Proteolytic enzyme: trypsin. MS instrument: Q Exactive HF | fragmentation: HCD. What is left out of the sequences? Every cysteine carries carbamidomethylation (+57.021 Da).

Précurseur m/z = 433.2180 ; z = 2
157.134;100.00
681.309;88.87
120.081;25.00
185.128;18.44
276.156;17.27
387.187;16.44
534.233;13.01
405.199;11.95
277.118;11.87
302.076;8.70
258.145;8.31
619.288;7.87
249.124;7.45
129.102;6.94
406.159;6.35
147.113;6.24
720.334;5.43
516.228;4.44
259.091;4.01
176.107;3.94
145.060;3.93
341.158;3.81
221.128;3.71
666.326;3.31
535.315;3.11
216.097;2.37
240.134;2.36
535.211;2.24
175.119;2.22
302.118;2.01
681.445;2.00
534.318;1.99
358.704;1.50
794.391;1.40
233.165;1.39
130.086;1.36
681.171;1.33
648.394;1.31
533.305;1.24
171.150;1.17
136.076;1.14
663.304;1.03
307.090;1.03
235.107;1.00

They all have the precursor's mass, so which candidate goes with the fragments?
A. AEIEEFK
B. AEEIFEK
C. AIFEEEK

(C)

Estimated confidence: 99%
Annotated peaks: imm(F) 120.08, y1-H2O 129.10, y1-NH3 130.09, y1 147.11, a2 157.13, b2 185.13, FE-CO internal 249.12, y2-H2O 258.15, EE internal 259.09, y2 276.16, FE internal 277.12, y5²⁺ 341.16, y3-H2O 387.19, y3 405.20, FEE internal 406.16, y4-H2O 516.23, y5-H2O 663.30, y5 681.31, y6 794.39